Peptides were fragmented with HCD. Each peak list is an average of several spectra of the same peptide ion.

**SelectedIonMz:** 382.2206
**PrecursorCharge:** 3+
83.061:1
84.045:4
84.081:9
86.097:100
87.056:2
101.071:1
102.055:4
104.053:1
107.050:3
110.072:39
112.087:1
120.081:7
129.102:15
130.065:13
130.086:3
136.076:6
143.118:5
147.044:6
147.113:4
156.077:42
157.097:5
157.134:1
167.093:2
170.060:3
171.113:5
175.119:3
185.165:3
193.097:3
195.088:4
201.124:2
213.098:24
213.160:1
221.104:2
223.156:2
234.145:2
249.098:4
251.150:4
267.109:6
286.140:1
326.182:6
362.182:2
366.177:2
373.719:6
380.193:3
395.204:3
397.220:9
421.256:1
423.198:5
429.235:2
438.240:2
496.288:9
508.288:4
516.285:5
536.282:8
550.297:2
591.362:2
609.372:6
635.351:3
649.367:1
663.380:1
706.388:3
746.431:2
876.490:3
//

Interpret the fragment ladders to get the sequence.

The neutral mass is 1143.640 Da for the 3+ precursor at m/z 382.2206.

The y ladder begins at 19.018 (water plus a proton) and is read from the C-terminus:
y1 156.077: +137.059 = H
y2 213.098: +57.021 = G
y3 326.182: +113.084 = L/I
y4 397.220: +71.038 = A
y5 496.288: +99.068 = V
y6 609.372: +113.084 = L/I
y7 746.431: +137.059 = H
Between the last y ion and the whole peptide (MH+): 398.22 = a gap (residues unknown)

b ladder, starting at 1.007 for a proton, read from the N-terminus:
b2 171.113: +170.106 = a gap consistent with A + V, or G + L/I
b 536.282: +365.169 = a gap (residues unknown)
b 649.367: +113.085 = L/I

From b 171.113, y 746.431 and the neutral mass: 228.11 = a gap consistent with D + L/I, or E + V, or M + P

Combined: {170.106}{228.11}HLVALGH. These steps give only the mass of each gap. Any L could be I.

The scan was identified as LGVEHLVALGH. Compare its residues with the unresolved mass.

170.106 = LG (calculated 170.106)
228.11 = VE (calculated 228.111)
Total: 1143.640 Da calculated, 1143.640 Da from the precursor.

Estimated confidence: 0.99
Assigned peaks: 156.077 -> y1, 213.098 -> y2, 326.182 -> y3, 397.220 -> y4, 496.288 -> y5, 609.372 -> y6, 746.431 -> y7, 373.719 -> y7++, 438.240 -> y8++, 516.285 -> y10++, 171.113 -> b2, 536.282 -> b5, 649.367 -> b6, 195.088 -> y2-H2O, 429.235 -> y8-H2O++, 143.118 -> a2, 508.288 -> a5, 129.102 -> int GV-CO, 157.097 -> int GV, 185.165 -> int LV-CO, 213.160 -> int LV, 223.156 -> int HL-CO, 249.098 -> int EH-H2O, 251.150 -> int HL, 267.109 -> int EH, 286.140 -> int GVE, 362.182 -> int EHL-H2O, 366.177 -> int VEH, 380.193 -> int EHL, 421.256 -> int HLVA, 423.198 -> int GVEH, 84.045 -> immonium E-H2O, 86.097 -> immonium L/I, 102.055 -> immonium E, 110.072 -> immonium H